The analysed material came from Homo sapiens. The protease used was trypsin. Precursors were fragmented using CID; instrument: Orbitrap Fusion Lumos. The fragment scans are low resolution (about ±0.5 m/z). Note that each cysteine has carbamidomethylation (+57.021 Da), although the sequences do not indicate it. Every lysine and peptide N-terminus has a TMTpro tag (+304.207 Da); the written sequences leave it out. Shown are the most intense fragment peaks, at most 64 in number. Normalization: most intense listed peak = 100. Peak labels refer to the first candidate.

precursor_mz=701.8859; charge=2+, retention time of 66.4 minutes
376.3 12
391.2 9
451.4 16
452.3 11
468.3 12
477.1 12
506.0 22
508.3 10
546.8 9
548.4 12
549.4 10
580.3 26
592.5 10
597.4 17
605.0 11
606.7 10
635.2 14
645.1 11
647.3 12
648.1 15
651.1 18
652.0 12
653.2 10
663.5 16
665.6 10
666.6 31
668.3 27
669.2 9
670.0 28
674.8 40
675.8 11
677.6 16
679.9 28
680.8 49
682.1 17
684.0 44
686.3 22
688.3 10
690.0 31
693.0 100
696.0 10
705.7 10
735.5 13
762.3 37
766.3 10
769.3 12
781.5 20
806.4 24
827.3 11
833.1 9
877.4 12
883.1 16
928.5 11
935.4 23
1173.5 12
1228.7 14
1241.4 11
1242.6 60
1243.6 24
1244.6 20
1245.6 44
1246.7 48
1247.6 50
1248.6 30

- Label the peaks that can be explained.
  - 735.5: y6
- 806.4: y7 +A
- 935.4: y8 +E
- 468.3: b1 +Y
- 597.4: b2 +E
- 668.3: b3 +A
- 781.5: b4 +L
- 1228.7: b8
- 693.0: prec-H2O++
- 669.2: b3 isotope

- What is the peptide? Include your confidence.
  #1 YEALQTFAR (almost certain, 99%)

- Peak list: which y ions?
  y6, y7 and y8.

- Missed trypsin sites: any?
  None present.

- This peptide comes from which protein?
  Transcription factor MafG (MAFG, O15525), residues 111 to 119; it is shared, with other genes numbering 1.

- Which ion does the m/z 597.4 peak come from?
  m/z 597.4: b2, the first 2 residues (YE), charge 1+.